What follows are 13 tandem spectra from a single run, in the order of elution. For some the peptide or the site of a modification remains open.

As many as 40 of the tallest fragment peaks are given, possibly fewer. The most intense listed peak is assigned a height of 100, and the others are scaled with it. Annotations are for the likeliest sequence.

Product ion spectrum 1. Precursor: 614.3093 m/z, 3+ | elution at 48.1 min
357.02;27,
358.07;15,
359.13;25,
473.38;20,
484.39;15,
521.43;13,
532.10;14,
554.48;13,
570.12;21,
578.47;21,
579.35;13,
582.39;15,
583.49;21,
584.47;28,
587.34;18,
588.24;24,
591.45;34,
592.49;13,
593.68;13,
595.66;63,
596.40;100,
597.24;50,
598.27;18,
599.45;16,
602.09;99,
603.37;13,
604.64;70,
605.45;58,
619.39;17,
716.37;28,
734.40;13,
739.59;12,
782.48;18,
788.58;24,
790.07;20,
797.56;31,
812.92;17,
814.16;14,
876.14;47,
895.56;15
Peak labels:
588.24  y6
716.37  y7 +K
473.38  y9++ +TQ
797.56  y15++
619.39  b6
782.48  b7 +Y
895.56  b8 +I
739.59  b13++
790.07  b14++ +T
876.14  b16++ +GD
Putative IDs:
  VFTDGVYITQKPQTGDA isolated at M+1 (prob. 99%)

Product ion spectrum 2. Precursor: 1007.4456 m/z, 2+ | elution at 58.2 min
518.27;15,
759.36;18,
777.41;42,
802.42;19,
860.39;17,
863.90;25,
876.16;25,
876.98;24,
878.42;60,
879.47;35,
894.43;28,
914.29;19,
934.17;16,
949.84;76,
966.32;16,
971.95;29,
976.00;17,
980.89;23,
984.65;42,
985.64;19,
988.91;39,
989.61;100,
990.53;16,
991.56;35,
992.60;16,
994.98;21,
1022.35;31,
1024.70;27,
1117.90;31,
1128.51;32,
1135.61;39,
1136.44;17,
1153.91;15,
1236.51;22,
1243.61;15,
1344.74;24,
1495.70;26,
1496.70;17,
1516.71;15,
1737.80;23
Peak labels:
518.27  y4
777.41  y7 +GSD
878.42  y8 +T
991.56  y9 +I
1128.51  y10 +H
1243.61  y11 +D
1344.74  y12 +T
1516.71  y14 +GD
802.42  y15++ +S
876.16  y16++ +F
949.84  y17++ +F
1022.35  b9
1135.61  b10 +I
1236.51  b11 +T
1495.70  b14 +GSD
1737.80  b16 +LE
934.17  b17++ +E
860.39  y8-H2O or b16-H2O++
879.47  y8 13C
992.60  y9 13C
1136.44  b10 13C
1496.70  b14 13C
Putative IDs:
  DFFSGDTDHITGSDLEEK isolated at M+1 (prob. 99%)

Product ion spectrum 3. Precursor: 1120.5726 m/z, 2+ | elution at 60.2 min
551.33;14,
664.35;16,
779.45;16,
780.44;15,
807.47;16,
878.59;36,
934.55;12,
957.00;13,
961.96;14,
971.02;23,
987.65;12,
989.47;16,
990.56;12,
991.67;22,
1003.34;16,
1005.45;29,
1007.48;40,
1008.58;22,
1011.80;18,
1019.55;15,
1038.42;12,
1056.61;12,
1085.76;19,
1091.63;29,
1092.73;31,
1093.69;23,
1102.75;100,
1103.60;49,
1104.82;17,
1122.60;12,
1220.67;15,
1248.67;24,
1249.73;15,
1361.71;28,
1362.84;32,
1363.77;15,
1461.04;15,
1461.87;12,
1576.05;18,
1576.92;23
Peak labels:
934.55  y8
991.67  y9 +G
1092.73  y10 +T
1091.63  b12
1361.71  y14-NH3
1093.69  y10 13C
Putative IDs:
  SYSVVVIGGGATGTGTAR[+0.9840]DLAMR (prob. 35%)

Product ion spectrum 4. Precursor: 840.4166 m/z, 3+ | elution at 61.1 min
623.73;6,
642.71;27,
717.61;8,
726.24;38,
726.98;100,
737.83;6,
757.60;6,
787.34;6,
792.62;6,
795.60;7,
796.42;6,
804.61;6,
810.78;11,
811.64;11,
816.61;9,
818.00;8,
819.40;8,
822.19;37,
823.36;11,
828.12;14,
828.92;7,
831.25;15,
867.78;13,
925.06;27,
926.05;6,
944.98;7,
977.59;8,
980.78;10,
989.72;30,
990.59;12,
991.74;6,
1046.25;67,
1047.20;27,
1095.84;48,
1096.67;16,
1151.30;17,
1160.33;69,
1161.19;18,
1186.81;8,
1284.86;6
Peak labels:
977.59  y8
867.78  y15++
1046.25  y18++ +LED
1095.84  y19++ +V
1160.33  y20++ +E
Putative IDs:
  AKEVLEDN[+0.9840]AIEVTEDDRETLTK (prob. 55%)
  AKEVLEDNAIEVTEDDRETLTK isolated at M+1 (prob. 5%)

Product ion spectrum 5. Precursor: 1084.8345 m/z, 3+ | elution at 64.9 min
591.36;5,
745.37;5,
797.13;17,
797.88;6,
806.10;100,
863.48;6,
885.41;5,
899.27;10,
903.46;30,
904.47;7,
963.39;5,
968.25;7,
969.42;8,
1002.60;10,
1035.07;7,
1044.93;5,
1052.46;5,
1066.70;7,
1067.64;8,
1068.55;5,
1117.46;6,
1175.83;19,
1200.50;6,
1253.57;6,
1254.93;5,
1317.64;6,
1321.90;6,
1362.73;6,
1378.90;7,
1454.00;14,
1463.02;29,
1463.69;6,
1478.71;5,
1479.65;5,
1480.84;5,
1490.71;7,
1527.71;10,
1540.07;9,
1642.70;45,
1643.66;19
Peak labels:
745.37  y7
903.46  y9 +GT
1002.60  y10 +V
1317.64  y13 +DSI
806.10  y16++ +PPV
863.48  y17++ +D
899.27  y18++ +A
1035.07  y21++ +SGQ
1321.90  y27++
1378.90  y28++ +N
1463.02  y30++ +PA
1527.71  b17
1642.70  b18 +D
1175.83  b25++
1540.07  b33++
885.41  y9-H2O
1052.46  b12-NH3
1253.57  b14-H2O
797.13  b9 or y16-H2O++
1454.00  y30-H2O++ or y30-NH3++
904.47  y9 13C
1643.66  b18 13C
Putative IDs:
  DGGVPANADSQGDSGQADPPVDSIVGTADDGIVR (prob. 90%)

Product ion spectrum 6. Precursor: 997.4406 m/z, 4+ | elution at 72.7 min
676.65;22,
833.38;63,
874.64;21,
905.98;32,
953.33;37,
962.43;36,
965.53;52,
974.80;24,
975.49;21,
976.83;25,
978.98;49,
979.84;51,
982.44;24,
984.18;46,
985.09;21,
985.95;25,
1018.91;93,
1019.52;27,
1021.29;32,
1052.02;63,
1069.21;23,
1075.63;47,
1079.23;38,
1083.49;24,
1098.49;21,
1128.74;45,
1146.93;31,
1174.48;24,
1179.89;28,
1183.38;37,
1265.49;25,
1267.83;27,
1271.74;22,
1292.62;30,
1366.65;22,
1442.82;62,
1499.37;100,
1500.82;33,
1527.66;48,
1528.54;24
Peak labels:
833.38  y8
1179.89  y36+++
1442.82  b29++
1527.66  b31++ +LG
1499.37  y30++ or b30++
Putative IDs:
  DADFGGISPEPSAENLGGLAEAM[+15.9949]AEHDADLGVANDGDADR isolated at M+1 (prob. 60%)

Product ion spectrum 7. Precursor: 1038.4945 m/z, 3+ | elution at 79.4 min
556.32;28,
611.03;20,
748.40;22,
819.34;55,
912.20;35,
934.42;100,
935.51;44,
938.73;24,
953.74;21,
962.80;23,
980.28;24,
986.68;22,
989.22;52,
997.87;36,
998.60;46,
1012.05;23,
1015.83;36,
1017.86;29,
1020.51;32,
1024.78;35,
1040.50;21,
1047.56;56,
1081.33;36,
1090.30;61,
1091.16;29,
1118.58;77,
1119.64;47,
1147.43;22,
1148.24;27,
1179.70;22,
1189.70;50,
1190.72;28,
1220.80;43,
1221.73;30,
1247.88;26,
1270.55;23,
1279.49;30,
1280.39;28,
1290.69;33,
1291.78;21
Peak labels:
748.40  y6
819.34  y7 +A
934.42  y8 +D
1047.56  y9 +I
1118.58  y10 +A
1189.70  y11 +A
1290.69  y12 +T
1024.78  y19++
1179.70  b10
962.80  b17++
998.60  b18++ +A
1148.24  b21++ +AID
935.51  y8 13C
1119.64  y10 13C
1190.72  y11 13C
1291.78  y12 13C
Putative IDs:
  KSEVDTEYNITSVDQ[+0.9840]LTAAIDAEDSELR (prob. 45%)
  KSEVDTEYNITSVDQLTAAIDAEDSELR isolated at M+1 (prob. 25%)
  KSEVDTEYN[+0.9840]ITSVDQLTAAIDAEDSELR (prob. 10%)

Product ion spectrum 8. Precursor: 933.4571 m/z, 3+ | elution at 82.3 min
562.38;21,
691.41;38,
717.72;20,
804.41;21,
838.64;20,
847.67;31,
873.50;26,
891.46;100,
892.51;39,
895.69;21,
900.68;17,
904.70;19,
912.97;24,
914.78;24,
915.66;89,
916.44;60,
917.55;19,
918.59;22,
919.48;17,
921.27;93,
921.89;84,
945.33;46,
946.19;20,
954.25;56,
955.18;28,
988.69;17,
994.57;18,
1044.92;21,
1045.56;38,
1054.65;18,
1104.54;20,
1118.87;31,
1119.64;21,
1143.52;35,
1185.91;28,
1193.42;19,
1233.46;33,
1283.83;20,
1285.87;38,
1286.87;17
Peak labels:
562.38  y5
691.41  y6 +E
804.41  y7 +I
891.46  y8 +S
1104.54  y10 +NV
1185.91  y22++
1285.87  y24++ +TV
847.67  b16++
904.70  b17++ +N
954.25  b18++ +V
1118.87  b21++ +SIE
1283.83  b24++ +TQT
873.50  y8-H2O
838.64  b16-H2O++
895.69  b17-H2O++
988.69  b19-H2O++
1233.46  b23++ or y11
892.51  y8 13C
Putative IDs:
  QVTVEANDGSHVVDLENVSIETQTGR isolated at M+1 (prob. 50%)
  QVTVEAN[+0.9840]DGSHVVDLENVSIETQTGR (prob. 20%)
  Q[+0.9840]VTVEANDGSHVVDLENVSIETQTGR (prob. 15%)

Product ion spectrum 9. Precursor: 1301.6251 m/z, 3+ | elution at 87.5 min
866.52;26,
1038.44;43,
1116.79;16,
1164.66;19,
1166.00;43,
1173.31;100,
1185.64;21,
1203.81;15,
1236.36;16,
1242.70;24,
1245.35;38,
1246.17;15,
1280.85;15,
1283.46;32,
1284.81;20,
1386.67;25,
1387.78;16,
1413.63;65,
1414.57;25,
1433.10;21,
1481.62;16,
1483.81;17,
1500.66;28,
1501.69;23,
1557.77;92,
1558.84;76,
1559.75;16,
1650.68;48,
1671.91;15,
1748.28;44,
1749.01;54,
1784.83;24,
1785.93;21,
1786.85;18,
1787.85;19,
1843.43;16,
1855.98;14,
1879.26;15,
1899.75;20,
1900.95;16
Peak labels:
866.52  y8
1038.44  y10 +TA
1185.64  y11 +F
1242.70  y12 +G
1386.67  y14 +SG
1500.66  y15 +N
1557.77  y16 +G
1784.83  y18 +NI
1855.98  y19 +A
1245.35  y24++
1650.68  y31++
1173.31  b20++
1433.10  b26++
1843.43  b34++
1879.26  b35++ +A
1164.66  b20-H2O++
1387.78  y14 13C
1501.69  y15 13C
1558.84  y16 13C
1785.93  y18 13C
Putative IDs:
  LYVNIN[+0.9840]EDEHGEPFELFANIGNSGGFTASFTEALAK (prob. 40%)
  LYVNINEDEHGEPFELFANIGN[+0.9840]SGGFTASFTEALAK (prob. 20%)
  LYVN[+0.9840]INEDEHGEPFELFANIGNSGGFTASFTEALAK (prob. 10%)
  LYVNINEDEHGEPFELFANIGNSGGFTASFTEALAK isolated at M+1 (prob. 10%)

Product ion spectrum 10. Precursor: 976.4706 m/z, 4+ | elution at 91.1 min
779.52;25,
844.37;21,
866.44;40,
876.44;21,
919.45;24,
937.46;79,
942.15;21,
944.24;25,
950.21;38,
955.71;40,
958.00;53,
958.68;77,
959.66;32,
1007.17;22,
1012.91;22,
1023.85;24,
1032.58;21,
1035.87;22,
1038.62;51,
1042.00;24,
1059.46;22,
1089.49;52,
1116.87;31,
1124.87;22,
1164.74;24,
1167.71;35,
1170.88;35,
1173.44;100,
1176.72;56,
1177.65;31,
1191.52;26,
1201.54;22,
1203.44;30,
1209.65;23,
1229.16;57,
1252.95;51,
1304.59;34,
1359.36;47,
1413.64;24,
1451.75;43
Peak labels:
779.52  y7
866.44  y8 +S
937.46  y9 +A
1038.62  y10 +T
1413.64  b12
1023.85  b17++
1059.46  b18++ +A
1116.87  b19++ +N
1173.44  b20++ +I
1201.54  b21++ +G
1359.36  b25++
919.45  y9-H2O or y19-H2O++
1209.65  b10-H2O or y34+++
Putative IDs:
  LYVNINEDEHGEPFELFANIGNSGGFTASFTEALAK isolated at M+1 (prob. 85%)

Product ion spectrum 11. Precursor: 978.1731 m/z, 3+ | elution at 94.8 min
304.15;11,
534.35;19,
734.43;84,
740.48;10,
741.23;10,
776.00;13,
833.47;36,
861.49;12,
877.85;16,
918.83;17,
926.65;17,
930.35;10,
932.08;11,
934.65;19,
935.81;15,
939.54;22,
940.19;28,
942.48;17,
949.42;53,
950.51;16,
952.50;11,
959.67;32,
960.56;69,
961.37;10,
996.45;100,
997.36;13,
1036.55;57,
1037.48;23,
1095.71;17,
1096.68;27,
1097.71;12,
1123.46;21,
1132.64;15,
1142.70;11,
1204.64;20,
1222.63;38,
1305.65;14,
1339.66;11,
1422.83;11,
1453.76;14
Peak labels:
949.42  y8
1036.55  y9 +S
918.83  y18++
926.65  b8
939.54  b19-H2O++
740.48  b7 or y14++
1096.68  b10 or y21++
950.51  y8 13C
1037.48  y9 13C
Putative IDs:
  EIIIEAAWGLGEAVVSGTVSPDNYVVSR isolated at M+1 (prob. 45%)
  EIIIEAAWGLGEAVVSGTVSPDN[+0.9840]YVVSR (prob. 15%)

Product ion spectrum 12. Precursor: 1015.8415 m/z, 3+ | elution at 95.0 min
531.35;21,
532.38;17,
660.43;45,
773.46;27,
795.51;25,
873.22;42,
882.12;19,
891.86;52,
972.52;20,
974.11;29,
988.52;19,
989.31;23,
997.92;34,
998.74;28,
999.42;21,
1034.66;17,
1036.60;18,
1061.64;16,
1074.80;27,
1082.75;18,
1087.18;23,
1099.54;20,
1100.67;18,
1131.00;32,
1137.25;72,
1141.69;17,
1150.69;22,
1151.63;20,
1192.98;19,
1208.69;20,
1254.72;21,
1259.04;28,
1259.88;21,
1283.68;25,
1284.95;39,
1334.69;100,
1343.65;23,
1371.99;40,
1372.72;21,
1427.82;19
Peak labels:
531.35  y4
660.43  y5 +E
773.46  y6 +I
1150.69  y9 +DYV
974.11  y15++
1131.00  y18++ +LSI
1259.04  y21++ +EGA
1099.54  b12
891.86  b17++
1137.25  b21++
1371.99  b25++
1151.63  y9 13C
Putative IDs:
  TDVGGVEGALSIYYEN[+0.9840]LLDYVIENIER (prob. 50%)
  TDVGGVEGALSIYYENLLDYVIENIER isolated at M+1 (prob. 10%)

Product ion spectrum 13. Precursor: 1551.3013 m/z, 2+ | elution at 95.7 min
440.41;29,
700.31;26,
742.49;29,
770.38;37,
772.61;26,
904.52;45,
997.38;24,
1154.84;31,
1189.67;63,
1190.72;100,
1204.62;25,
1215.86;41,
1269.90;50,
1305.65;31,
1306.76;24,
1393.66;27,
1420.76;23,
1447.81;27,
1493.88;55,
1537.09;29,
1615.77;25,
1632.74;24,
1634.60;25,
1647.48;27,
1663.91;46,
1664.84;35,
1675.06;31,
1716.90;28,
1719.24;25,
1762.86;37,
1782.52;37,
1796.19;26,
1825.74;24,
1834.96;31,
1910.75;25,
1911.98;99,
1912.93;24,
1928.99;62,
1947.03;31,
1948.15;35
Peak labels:
1190.72  y11
1305.65  y12 +D
1420.76  y13 +D
1663.91  y15 +KD
1762.86  y16 +V
1947.03  y18 +LA
1215.86  y23++
770.38  b7
1154.84  b11
1796.19  b17
742.49  a7
1306.76  y12 13C
1664.84  y15 13C
1948.15  y18 13C
Putative IDs:
  DLLSELVVDAVLAVKDDDGIDTNN[+0.9840]VSIEK isolated at M+1 (prob. 40%)
  DLLSELVVDAVLAVKDDDGIDTN[+0.9840]NVSIEK isolated at M+1 (prob. 35%)

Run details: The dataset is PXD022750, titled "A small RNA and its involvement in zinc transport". The sample comes from Haloferax volcanii. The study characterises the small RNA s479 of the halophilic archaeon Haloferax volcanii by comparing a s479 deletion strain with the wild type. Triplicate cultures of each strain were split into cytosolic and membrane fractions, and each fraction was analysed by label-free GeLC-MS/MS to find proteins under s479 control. Experimental condition: strain: H66; genotype: wild type; material: cells; extract: cytosolic fraction; medium: Hv-Ca medium with uracil; time: exponential phase (OD650 0.6-0.74). The proteins had been digested by trypsin. Instrument: LTQ Orbitrap Velos; fragmentation: CID. Low-resolution MS/MS; allow 0.5 m/z on fragment masses.